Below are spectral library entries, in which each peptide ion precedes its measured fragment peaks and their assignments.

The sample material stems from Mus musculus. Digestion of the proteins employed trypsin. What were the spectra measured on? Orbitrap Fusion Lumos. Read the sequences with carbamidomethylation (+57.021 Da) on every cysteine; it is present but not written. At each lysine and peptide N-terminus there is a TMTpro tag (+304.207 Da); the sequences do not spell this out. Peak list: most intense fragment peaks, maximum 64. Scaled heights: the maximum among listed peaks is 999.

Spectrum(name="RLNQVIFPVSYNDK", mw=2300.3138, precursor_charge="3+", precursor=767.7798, masses=[110.071, 120.081, 136.075, 175.119, 185.092, 197.128, 216.098, 227.102, 230.170, 232.177, 303.177, 305.214, 323.225, 376.287, 388.287, 390.304, 404.282, 406.261, 408.753, 418.298, 434.257, 444.290, 451.319, 452.283, 458.288, 475.227, 475.320, 500.833, 514.830, 517.366, 523.320, 538.352, 548.371, 549.283, 566.346, 574.365, 588.363, 603.283, 616.436, 647.368, 680.391, 716.368, 718.405, 789.443, 798.375, 816.504, 843.452, 844.426, 850.428, 857.458, 887.573, 915.570, 930.482, 956.447, 1000.658, 1028.653, 1126.608, 1147.725, 1297.641, 1377.768, 1985.061, 1991.068, 2009.920, 2143.191], heights=[714, 456, 523, 371, 123, 208, 151, 182, 620, 154, 720, 646, 430, 181, 427, 143, 348, 121, 140, 365, 135, 496, 999, 162, 359, 193, 119, 180, 376, 355, 183, 140, 171, 149, 159, 147, 299, 156, 140, 277, 230, 412, 198, 236, 123, 118, 121, 178, 409, 156, 214, 192, 171, 120, 238, 141, 146, 321, 174, 246, 260, 196, 363, 487], annotation=["", "imm F", "imm Y", "", "", "", "", "", "", "", "", "tag ion", "", "", "", "", "", "", "b4(2+)", "", "", "", "y1", "", "b5(2+)", "", "", "", "b6(2+)", "", "", "", "", "", "y2", "", "b7(2+)", "", "", "", "y3", "", "", "", "", "b4", "y4", "", "", "", "a5", "b5", "y5", "", "a6", "b6", "y7", "", "", "", "", "", "", ""])
Confidence: very high, 99%

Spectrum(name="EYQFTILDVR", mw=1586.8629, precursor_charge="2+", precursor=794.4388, masses=[110.071, 116.070, 120.081, 136.076, 141.102, 142.097, 158.092, 159.092, 169.097, 169.133, 175.119, 181.097, 183.149, 187.071, 197.128, 211.144, 215.139, 230.170, 232.177, 248.194, 252.134, 257.161, 274.187, 284.157, 292.129, 293.113, 305.214, 319.193, 323.225, 350.134, 359.171, 388.287, 390.304, 406.262, 418.298, 424.288, 434.256, 451.319, 452.282, 502.297, 508.341, 578.308, 580.361, 582.320, 597.319, 607.409, 614.345, 706.436, 725.378, 737.411, 741.390, 829.434, 844.452, 863.495, 872.444, 955.482, 973.492, 1086.576, 1154.615, 1314.680, 1358.695, 1413.728, 1415.719, 1431.741], heights=[97, 20, 86, 262, 21, 34, 50, 30, 24, 44, 275, 25, 128, 20, 31, 76, 35, 171, 27, 23, 26, 67, 999, 30, 49, 26, 131, 30, 68, 39, 21, 43, 37, 52, 107, 35, 106, 178, 42, 20, 60, 80, 40, 97, 81, 22, 20, 22, 132, 27, 51, 48, 26, 28, 49, 53, 56, 24, 59, 32, 26, 41, 48, 628], annotation=["", "", "imm F", "imm Y", "", "", "y1-17", "", "", "", "y1", "", "", "", "internal TI-18", "", "internal TI", "", "", "", "", "y2-17", "y2", "", "internal YQ", "", "tag ion", "", "", "", "", "", "", "a1", "", "", "b1", "", "", "y4", "", "", "", "", "b2", "", "", "", "b3", "", "", "", "a4", "y7", "b4", "b5-18", "b5", "b6", "y9", "b8", "", "", "", ""])
Confidence: very high, 99%